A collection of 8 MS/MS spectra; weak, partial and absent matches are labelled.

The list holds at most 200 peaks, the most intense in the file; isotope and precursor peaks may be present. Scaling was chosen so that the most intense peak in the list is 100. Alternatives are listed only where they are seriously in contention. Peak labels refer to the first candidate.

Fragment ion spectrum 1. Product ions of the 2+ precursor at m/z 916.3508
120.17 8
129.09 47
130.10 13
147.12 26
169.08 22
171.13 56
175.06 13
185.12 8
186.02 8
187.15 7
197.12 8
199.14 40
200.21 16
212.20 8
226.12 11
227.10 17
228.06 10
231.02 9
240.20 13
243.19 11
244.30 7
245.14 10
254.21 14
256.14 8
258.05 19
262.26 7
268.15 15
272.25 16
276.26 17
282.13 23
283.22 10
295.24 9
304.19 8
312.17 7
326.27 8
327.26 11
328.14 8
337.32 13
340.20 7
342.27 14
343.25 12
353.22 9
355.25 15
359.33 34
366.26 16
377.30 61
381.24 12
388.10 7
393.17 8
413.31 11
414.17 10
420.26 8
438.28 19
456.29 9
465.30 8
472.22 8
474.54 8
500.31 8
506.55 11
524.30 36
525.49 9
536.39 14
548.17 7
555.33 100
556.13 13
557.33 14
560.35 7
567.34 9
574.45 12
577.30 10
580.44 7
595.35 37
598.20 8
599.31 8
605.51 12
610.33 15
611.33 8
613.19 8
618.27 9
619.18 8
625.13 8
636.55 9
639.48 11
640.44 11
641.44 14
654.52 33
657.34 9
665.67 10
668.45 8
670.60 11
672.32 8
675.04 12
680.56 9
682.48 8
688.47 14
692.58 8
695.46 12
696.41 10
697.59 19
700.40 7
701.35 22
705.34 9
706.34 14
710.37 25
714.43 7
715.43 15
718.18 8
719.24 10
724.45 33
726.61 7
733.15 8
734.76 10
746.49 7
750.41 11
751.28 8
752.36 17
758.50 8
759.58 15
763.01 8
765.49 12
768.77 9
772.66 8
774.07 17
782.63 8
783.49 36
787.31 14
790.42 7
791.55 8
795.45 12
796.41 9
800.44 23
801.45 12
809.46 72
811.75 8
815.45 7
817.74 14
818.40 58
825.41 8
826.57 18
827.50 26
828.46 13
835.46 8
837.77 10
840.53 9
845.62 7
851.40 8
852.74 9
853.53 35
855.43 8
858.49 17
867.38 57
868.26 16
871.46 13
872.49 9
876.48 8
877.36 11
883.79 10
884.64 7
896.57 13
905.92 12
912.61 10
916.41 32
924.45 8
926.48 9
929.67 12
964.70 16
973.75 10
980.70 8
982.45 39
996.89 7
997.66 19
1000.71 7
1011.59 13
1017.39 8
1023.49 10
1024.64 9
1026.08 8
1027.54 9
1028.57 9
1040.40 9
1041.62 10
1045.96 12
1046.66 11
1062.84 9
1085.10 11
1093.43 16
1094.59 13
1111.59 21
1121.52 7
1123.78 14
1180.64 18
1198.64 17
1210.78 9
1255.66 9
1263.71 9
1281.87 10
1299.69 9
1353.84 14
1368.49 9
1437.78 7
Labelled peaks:
imm(F) 120.17
y1-H2O 129.09
y1 147.12
a2 171.13
b2 199.14
b3-H3PO4 268.15
y2 276.26
b4-H3PO4 355.25
b3 366.26
y3 377.30
b5-H3PO4 456.29
y4 524.30
y4 iso1 525.49
y5-H2O 577.30
y5 595.35
y6-H2O 706.34
y6 724.45
b7-H3PO4 752.36
y7-H2O 835.46
y7 853.53
precursor-H3PO4²⁺ 867.38
y8 982.45
y9 1111.59
Peptide call: VVS[Phospho]STS[Phospho]EEEEAFTEK - 0.45 / VVS[Phospho]ST[Phospho]SEEEEAFTEK - 0.30 / VVS[Phospho]S[Phospho]TSEEEEAFTEK - 0.10 / VVSS[Phospho]TS[Phospho]EEEEAFTEK - 0.05
These differ only in where the modification sits.

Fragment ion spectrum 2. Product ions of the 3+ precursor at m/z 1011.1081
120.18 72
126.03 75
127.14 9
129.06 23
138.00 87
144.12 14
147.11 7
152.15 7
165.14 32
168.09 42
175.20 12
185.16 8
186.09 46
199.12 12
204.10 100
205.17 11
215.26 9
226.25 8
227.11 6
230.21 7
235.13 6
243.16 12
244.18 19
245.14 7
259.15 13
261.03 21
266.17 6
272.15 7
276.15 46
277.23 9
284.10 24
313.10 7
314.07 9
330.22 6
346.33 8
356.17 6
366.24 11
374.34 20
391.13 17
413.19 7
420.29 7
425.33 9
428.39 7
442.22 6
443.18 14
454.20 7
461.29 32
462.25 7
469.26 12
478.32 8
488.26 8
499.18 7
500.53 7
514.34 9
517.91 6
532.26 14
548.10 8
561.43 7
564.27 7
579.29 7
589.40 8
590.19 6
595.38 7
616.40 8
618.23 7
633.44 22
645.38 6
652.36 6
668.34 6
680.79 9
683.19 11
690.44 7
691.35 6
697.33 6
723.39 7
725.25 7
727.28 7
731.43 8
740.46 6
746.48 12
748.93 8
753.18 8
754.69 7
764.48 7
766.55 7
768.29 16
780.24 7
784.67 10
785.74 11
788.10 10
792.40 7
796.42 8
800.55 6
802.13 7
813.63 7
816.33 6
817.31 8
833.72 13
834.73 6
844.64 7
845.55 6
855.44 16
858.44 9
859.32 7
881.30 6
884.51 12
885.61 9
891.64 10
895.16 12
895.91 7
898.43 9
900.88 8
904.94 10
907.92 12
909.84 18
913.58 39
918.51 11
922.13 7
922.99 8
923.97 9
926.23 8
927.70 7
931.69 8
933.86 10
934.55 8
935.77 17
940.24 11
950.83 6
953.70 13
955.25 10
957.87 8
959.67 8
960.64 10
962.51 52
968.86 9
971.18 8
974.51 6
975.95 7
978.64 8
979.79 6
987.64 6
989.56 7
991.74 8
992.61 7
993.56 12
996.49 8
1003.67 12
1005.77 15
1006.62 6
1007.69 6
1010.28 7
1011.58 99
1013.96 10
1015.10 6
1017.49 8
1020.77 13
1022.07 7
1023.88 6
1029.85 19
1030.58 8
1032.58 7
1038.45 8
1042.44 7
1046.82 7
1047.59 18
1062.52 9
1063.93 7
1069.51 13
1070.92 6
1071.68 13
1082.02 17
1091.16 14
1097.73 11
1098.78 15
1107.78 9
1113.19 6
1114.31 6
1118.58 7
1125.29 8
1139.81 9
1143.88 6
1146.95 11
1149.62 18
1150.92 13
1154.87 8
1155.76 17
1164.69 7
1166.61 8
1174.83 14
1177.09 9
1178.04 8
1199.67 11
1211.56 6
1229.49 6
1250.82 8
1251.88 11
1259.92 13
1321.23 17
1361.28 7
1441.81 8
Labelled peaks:
imm(F) 120.18
y1-H2O 129.06
y1 147.11
y2-H2O 243.16
y2-NH3 244.18
b2-NH3 259.15
y2 261.03
b2 276.15
y3 374.34
b3 391.13
y4 461.29
y4 iso1 462.25
y5-H2O 514.34
y5 532.26
y6 633.44
y7 746.48
b15²⁺ 891.64
y17²⁺ 904.94
y9 934.55
y26³⁺ 962.51
precursor-H3PO4³⁺ 978.64
y19-H3PO4²⁺ 1003.67
y10 1062.52
y21²⁺ 1139.81
y11 1149.62
Peptide call: FQDSEFSSS[Phospho]QGEDEKTSQTSLTASINK - 0.45 / FQDSEFS[Phospho]SSQGEDEKTSQTSLTASINK - 0.25 / FQDSEFSS[Phospho]SQGEDEKTSQTSLTASINK - 0.20 / FQDSEFSSSQGEDEKT[Phospho]SQTSLTASINK - 0.05
These differ only in where the modification sits.

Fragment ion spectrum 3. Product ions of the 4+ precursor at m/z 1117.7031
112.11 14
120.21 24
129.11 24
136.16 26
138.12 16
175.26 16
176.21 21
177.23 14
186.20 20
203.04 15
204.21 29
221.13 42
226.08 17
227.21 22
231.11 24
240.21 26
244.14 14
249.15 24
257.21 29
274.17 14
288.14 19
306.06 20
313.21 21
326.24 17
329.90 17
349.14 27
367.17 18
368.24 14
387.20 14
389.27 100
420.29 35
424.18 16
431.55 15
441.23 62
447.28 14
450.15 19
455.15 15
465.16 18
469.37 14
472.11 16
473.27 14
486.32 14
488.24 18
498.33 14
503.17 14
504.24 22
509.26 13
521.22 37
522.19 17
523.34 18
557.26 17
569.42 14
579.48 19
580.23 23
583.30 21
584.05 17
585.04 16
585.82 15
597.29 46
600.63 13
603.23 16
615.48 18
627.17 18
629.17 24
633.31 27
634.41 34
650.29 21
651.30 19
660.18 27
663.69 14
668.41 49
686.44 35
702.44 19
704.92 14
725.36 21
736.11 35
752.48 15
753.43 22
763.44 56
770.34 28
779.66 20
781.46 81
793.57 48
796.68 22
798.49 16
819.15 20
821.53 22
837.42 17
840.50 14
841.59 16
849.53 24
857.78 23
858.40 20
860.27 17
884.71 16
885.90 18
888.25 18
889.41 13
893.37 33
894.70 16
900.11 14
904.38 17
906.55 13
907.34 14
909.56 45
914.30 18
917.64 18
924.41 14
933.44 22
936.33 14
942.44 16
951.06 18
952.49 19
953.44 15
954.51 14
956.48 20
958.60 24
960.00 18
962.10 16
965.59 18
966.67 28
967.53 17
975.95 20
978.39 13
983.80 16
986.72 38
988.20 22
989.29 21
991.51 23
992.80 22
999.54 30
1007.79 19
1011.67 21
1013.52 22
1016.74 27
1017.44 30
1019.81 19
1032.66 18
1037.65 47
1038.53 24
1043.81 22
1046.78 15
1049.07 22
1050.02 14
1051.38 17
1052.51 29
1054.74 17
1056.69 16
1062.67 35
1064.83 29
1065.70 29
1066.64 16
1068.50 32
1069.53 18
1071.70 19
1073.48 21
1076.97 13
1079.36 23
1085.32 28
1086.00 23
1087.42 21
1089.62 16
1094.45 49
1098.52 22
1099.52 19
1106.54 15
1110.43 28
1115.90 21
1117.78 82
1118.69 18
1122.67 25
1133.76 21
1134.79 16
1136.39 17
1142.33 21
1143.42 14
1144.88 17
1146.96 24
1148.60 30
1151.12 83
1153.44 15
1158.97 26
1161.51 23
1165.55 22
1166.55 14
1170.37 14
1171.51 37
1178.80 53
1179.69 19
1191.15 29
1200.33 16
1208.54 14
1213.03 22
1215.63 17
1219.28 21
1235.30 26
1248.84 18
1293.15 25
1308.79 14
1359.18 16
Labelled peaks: none
Peptide call: unassigned

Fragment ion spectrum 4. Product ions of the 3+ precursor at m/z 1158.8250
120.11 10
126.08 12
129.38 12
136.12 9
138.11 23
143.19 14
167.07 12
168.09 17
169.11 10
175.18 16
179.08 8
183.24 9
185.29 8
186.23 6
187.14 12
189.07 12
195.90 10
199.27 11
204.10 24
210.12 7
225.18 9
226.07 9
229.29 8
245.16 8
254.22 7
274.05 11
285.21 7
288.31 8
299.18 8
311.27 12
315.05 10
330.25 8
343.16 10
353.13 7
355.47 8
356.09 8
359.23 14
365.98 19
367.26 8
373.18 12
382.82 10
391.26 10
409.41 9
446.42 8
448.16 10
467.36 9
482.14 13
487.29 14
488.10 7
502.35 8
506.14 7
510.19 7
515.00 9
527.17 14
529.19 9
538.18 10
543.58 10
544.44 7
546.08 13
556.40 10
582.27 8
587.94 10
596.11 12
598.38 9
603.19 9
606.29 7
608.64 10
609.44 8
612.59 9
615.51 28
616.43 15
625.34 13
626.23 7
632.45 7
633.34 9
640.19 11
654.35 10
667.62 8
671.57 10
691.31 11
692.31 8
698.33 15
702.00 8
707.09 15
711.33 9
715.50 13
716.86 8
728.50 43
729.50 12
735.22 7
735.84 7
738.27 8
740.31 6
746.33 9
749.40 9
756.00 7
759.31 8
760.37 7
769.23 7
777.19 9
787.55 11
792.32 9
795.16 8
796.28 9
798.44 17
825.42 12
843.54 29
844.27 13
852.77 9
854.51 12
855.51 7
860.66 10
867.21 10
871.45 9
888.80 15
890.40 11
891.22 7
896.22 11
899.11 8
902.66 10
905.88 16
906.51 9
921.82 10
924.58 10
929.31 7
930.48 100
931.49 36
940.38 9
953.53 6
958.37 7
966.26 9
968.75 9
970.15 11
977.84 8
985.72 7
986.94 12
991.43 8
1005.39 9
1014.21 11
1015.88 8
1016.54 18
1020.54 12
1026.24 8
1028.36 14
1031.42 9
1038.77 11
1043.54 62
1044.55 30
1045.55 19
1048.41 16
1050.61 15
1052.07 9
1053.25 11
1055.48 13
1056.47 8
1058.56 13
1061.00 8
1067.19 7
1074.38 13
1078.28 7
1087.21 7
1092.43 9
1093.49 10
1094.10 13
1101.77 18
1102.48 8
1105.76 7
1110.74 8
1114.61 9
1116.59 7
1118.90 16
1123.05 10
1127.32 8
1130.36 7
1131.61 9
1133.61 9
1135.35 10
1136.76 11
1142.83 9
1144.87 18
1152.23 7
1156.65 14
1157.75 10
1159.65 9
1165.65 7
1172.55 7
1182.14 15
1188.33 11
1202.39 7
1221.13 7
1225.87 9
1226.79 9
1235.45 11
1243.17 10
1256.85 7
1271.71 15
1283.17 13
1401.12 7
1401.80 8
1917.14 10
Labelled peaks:
imm(F) 120.11
imm(Y) 136.12
y1 175.18
b2 189.07
y2 288.31
b3 356.09
y3 359.23
b5-H3PO4 482.14
y4 487.29
y5-NH3 598.38
y5 615.51
y5 iso1 616.43
b7-H3PO4 698.33
y6 728.50
y6 iso1 729.50
b7 796.28
y7 843.54
y8 930.48
y8 iso1 931.49
y9 1043.54
y9 iso1 1044.55
b19²⁺ 1102.48
y20²⁺ 1144.87
y10 1156.65
y10 iso1 1157.75
y11 1271.71
Peptide call: TSS[Phospho]GS[Phospho]DTDIYSFHSATEQEDLLSDIQQAIR - 0.20 / TSS[Phospho]GSDTDIYSFHS[Phospho]ATEQEDLLSDIQQAIR - 0.10 / TSS[Phospho]GSDTDIYS[Phospho]FHSATEQEDLLSDIQQAIR - 0.10 / TSSGS[Phospho]DTDIYSFHS[Phospho]ATEQEDLLSDIQQAIR - 0.05
These differ only in where the modification sits.

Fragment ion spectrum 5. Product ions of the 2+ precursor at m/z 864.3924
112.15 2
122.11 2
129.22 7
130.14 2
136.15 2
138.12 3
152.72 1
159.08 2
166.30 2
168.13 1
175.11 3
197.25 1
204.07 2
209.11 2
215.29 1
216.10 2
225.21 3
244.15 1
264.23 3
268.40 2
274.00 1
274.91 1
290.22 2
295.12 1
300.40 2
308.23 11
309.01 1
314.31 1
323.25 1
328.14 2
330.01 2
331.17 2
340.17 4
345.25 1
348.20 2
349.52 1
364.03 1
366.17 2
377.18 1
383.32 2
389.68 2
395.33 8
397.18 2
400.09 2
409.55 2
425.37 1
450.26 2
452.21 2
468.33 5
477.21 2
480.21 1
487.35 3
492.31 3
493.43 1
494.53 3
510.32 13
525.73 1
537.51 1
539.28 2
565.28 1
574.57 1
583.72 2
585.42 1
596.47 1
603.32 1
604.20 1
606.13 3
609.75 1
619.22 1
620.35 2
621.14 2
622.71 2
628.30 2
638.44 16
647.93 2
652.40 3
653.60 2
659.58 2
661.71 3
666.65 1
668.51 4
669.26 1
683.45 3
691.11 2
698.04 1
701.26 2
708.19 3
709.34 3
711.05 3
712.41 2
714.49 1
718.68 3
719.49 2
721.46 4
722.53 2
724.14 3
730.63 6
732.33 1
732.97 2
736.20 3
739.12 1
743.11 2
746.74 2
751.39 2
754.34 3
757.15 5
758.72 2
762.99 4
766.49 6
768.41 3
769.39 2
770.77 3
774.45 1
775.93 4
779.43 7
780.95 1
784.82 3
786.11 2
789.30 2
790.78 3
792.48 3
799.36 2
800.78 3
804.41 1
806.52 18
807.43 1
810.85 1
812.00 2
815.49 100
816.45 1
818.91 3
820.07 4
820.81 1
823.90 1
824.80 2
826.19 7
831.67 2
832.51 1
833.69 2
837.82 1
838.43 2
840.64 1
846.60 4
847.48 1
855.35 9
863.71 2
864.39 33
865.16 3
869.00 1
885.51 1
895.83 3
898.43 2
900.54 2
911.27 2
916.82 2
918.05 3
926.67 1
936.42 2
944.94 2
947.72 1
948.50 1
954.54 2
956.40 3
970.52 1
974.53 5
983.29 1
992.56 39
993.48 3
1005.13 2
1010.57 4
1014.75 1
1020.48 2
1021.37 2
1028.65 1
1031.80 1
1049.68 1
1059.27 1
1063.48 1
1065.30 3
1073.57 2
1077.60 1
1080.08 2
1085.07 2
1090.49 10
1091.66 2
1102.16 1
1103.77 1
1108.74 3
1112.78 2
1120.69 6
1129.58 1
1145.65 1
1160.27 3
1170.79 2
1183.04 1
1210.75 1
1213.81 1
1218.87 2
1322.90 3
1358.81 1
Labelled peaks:
y1 175.11
b3-H2O 290.22
b3 308.23
b4 395.33
b5-H2O 492.31
b5 510.32
b6-H2O 620.35
b6 638.44
y6 668.51
y14²⁺ 779.43
b8 792.48
precursor-H3PO4²⁺ 815.49
precursor-H2O²⁺ 855.35
y8 936.42
y10-H3PO4 992.56
y10-NH3 1073.57
y10 1090.49
y10 iso1 1091.66
y11-H3PO4 1120.69
Peptide call: VAHSDKPGS[Phospho]TSTASFR - 0.80 / VAHSDKPGST[Phospho]STASFR - 0.15
These differ only in where the modification sits.

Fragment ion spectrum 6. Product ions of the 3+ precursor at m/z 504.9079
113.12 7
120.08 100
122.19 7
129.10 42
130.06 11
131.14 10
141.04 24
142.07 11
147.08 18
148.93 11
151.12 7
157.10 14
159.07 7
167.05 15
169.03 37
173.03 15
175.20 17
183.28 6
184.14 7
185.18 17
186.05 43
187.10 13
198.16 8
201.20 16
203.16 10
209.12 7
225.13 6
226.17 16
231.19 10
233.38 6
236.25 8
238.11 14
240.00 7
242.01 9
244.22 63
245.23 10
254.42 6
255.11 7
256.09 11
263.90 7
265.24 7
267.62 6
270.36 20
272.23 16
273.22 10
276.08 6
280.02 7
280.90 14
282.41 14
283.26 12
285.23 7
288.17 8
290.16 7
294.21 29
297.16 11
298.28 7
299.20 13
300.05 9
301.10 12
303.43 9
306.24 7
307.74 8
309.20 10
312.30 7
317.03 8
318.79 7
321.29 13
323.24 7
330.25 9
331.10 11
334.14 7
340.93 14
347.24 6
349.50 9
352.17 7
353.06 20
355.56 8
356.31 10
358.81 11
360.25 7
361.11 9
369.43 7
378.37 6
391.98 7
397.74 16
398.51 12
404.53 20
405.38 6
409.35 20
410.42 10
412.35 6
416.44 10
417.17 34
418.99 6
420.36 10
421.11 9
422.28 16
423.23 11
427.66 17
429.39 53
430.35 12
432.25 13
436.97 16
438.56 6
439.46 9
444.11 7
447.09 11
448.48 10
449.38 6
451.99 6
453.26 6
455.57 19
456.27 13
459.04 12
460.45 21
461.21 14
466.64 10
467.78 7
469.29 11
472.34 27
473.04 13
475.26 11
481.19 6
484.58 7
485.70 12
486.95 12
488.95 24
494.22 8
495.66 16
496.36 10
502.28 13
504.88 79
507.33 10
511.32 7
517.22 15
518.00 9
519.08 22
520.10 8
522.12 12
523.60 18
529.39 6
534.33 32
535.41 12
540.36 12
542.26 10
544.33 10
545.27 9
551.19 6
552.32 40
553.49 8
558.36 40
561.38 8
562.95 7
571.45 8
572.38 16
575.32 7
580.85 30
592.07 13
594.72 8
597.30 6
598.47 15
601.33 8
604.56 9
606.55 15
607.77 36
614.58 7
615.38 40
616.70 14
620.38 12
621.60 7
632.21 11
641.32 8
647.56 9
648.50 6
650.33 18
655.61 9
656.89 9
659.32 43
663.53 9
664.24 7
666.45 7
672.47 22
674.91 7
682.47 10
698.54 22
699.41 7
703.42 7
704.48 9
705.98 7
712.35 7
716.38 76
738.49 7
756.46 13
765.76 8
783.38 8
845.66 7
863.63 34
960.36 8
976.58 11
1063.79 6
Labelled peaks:
imm(F) 120.08
y1-H2O 129.10
y1 147.08
b2 186.05
y2 244.22
y7²⁺ 358.81
y4 429.39
y4 iso1 430.35
y8²⁺ 432.25
y9²⁺ 488.95
b6-H3PO4 552.32
b6-H3PO4 iso1 553.49
y5 558.36
b11²⁺ 571.45
y12-H3PO4²⁺ 615.38
b6 650.33
y6 659.32
y7 716.38
y8 863.63
y9 976.58
Peptide call: ANSPS[Phospho]LFGTEGKPK - 0.80 / ANS[Phospho]PSLFGTEGKPK - 0.20
These differ only in where the modification sits.

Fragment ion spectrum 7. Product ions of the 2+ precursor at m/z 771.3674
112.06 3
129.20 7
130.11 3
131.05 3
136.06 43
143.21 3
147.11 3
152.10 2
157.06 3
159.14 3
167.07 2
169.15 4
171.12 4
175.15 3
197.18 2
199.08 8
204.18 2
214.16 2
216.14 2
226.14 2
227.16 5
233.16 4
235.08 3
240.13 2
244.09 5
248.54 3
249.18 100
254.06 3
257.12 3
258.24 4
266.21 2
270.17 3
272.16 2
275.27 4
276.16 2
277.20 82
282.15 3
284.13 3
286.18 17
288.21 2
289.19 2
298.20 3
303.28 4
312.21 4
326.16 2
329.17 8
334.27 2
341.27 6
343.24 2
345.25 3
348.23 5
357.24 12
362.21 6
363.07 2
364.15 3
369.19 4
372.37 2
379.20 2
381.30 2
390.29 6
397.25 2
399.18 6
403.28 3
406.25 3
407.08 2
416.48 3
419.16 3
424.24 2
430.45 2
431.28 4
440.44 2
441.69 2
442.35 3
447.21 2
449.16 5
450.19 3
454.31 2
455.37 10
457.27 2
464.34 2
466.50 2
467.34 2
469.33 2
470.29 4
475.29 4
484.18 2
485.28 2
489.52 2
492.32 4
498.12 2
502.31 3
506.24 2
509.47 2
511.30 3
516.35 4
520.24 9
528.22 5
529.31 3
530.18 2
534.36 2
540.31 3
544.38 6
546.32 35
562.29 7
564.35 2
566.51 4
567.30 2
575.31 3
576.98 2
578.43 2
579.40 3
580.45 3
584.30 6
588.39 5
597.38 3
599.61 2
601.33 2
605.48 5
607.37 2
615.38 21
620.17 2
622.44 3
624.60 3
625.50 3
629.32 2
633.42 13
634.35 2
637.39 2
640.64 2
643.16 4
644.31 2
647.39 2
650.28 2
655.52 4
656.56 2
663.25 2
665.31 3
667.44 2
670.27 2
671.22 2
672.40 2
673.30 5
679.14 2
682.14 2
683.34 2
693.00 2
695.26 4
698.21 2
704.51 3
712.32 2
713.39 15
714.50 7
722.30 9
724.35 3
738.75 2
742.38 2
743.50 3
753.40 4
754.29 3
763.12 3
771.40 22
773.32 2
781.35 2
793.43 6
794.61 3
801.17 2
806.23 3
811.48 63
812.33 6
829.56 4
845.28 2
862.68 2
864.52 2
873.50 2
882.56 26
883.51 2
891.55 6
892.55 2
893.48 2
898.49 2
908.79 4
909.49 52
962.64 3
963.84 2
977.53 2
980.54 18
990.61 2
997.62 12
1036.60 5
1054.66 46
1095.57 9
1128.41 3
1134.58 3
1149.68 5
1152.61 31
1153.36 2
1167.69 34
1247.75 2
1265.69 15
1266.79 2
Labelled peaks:
y1-H2O 129.20
y1 147.11
a2 249.18
y2-NH3 258.24
y2 275.27
b2 277.20
y3-NH3 345.25
b3 390.29
y4-H2O 431.28
y8²⁺ 455.37
b5-H2O 544.38
y5 546.32
b5 562.29
y6-H3PO4 or b6-H2O 615.38
b6 633.42
b6 iso1 634.35
y6 713.39
precursor-H3PO4²⁺ 722.30
y8-H3PO4 811.48
y8-H3PO4 iso1 812.33
b8 829.56
y9-H3PO4 882.56
y9-H3PO4 iso1 883.51
y8 909.49
y9 980.54
y10-H3PO4 997.62
y11-H3PO4 1054.66
y10 1095.57
y11-H2O 1134.58
y11 1152.61
y12-H3PO4 1167.69
y12 1265.69
y12 iso1 1266.79
Peptide call: YLLGDAPVS[Phospho]PSSQK - 0.98

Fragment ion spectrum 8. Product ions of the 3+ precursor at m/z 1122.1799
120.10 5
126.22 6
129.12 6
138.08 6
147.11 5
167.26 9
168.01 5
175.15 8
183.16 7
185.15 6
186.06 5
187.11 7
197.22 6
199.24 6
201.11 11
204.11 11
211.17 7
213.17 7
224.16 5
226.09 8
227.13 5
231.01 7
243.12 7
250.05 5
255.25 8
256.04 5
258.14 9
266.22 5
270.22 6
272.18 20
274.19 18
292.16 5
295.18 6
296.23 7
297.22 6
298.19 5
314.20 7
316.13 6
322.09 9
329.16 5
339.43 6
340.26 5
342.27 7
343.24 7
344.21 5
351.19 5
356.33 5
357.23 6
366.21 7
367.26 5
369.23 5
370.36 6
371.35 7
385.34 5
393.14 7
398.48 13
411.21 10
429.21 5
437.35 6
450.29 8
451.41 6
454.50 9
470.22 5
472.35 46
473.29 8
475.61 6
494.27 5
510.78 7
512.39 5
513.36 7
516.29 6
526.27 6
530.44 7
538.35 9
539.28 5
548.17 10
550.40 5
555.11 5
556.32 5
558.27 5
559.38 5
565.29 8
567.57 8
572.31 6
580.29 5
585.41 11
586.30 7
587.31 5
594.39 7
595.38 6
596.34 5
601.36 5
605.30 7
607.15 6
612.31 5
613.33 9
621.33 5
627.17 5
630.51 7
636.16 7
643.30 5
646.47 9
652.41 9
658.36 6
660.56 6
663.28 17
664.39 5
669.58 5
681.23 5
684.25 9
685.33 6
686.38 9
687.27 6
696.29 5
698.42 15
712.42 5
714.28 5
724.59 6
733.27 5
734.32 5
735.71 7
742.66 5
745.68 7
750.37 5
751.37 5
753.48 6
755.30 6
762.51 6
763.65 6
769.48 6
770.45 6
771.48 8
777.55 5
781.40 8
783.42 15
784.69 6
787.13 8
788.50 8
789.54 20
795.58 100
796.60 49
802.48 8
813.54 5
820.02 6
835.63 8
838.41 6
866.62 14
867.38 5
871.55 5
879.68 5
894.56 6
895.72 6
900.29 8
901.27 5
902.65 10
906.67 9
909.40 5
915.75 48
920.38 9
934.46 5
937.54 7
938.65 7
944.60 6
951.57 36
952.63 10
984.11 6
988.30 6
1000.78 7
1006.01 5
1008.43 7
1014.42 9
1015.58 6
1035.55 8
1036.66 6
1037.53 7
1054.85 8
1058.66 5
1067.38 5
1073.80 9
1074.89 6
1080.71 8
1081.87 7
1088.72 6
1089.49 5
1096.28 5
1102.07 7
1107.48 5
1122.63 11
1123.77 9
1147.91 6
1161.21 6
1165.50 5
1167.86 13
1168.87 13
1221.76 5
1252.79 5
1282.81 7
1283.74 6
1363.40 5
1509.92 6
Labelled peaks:
y1 175.15
b2 201.11
b3 258.14
y2 272.18
y3 385.34
y7²⁺ 398.48
y4 472.35
y4 iso1 473.29
y5 585.41
b7 686.38
y6 698.42
y7-H2O 777.55
y15-H3PO4²⁺ 789.54
y7 795.58
y7 iso1 796.60
y17-H3PO4²⁺ 866.62
y8 894.56
y17-H2O²⁺ 906.67
y17²⁺ 915.75
y9 951.57
y9 iso1 952.63
y10 1080.71
y10 iso1 1081.87
y12 1282.81
y12 iso1 1283.74
Peptide call: AEGIEGETLTAS[Phospho]PQAPGS[Phospho]PEDSEGVPLISLPR - 0.85 / AEGIEGETLT[Phospho]ASPQAPGS[Phospho]PEDSEGVPLISLPR - 0.10
These differ only in where the modification sits.

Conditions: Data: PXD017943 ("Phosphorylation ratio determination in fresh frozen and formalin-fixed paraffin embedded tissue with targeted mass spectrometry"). Organism of origin: Homo sapiens. Which instrument? Orbitrap Fusion Lumos. The fragment scans are low resolution (about ±0.5 m/z).